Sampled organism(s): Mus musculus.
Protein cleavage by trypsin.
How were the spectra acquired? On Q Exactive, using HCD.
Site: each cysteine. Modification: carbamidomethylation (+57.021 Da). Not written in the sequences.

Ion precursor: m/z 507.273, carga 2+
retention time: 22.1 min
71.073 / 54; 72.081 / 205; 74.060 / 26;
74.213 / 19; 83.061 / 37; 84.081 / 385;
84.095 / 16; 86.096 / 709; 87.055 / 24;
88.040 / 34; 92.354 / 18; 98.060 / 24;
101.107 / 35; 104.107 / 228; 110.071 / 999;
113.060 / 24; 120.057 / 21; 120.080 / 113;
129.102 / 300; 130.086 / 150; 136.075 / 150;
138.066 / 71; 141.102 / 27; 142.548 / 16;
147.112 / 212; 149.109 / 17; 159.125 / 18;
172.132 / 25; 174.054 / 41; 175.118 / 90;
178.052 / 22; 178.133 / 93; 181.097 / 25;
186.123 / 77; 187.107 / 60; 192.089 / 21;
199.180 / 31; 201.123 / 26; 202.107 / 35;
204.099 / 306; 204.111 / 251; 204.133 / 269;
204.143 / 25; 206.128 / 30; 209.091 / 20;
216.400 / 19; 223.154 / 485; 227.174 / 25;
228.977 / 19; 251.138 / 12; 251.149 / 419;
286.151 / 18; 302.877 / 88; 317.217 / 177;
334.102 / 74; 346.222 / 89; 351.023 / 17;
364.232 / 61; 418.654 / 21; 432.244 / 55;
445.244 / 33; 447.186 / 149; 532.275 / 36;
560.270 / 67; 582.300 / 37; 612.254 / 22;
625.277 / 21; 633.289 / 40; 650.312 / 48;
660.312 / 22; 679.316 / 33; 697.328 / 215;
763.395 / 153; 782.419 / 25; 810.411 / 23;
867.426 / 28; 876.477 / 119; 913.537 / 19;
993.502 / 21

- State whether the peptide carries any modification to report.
  Yes, dioxidation on W4.

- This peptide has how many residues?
  Residue count: 8.

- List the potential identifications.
  * HLLW[Dioxidation]DLGK (prob. 90%)

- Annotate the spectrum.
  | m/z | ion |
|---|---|
| 147.11 | y(1) |
| 204.13 | y(2) |
| 317.22 | y(3) |
| 432.24 | y(4) |
| 650.31 | y(5) |
| 763.40 | y(6) |
| 876.48 | y(7) |
| 251.15 | b(2) |
| 364.23 | b(3) |
| 582.30 | b(4) |
| 697.33 | b(5) |
| 810.41 | b(6) |
| 867.43 | b(7) |
| 129.10 | y(1)-H2O |
| 130.09 | y(1)-NH3 |
| 186.12 | y(2)-H2O |
| 187.11 | y(2)-NH3 |
| 633.29 | y(5)-NH3 |
| 346.22 | b(3)-H2O |
| 679.32 | b(5)-H2O |
| 223.15 | a(2) |
| 782.42 | a(6) |
| 199.18 | int(LL-CO) |
| 227.17 | int(LL) |
| 334.10 | int(W[Dioxidation]D) |
| 445.24 | int(LLW[Dioxidation]) |
| 447.19 | int(LW[Dioxidation]D) |
| 560.27 | int(LLW[Dioxidation]D) |
| 84.08 | immonium K-NH3 |
| 86.10 | immonium L/I |
| 88.04 | immonium D |
| 101.11 | immonium K |
| 110.07 | immonium H |

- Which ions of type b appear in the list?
  b2, b3, b4, b5, b6 and b7.

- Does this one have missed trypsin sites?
  No site was missed.